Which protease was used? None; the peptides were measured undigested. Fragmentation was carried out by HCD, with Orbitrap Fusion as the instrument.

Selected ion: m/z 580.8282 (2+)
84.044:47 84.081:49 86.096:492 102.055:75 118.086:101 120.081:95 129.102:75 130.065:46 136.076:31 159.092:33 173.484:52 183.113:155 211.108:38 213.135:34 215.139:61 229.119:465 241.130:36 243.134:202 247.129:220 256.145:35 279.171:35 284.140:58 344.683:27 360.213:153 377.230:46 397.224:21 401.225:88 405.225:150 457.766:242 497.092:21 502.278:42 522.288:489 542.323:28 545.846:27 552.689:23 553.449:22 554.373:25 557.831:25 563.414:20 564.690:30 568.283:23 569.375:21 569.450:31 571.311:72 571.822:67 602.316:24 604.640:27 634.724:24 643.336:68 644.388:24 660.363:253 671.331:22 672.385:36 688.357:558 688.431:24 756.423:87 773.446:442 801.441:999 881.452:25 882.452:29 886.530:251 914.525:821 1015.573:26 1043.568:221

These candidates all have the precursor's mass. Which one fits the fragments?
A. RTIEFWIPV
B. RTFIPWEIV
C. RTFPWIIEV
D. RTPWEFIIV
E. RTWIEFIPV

Answer: C (RTFPWIIEV). Compare the matched b and y ions: 4 for A, 9 for B, 14 for C, 3 for D and 4 for E.

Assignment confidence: firm
Explained peaks:
y1	118.086
y2	247.129
y3	360.213
y6	756.423
b3	405.225
b4	502.278
b5	688.357
b5++	344.683
b6	801.441
b6++	401.225
b7	914.525
b7++	457.766
b8	1043.568
b8++	522.288
y2-H2O	229.119
b2-NH3	241.130
b5-NH3	671.331
a3	377.230
a5	660.363
a6	773.446
a7	886.530
a8	1015.573
precursor-H2O++	571.822
int(IE-CO)	215.139
int(IE)	243.134
int(PW-CO)	256.145
int(PW)	284.140
int(PWI)	397.224
E-H2O immonium	84.044
L/I immonium	86.096
E immonium	102.055
F immonium	120.081
W immonium	159.092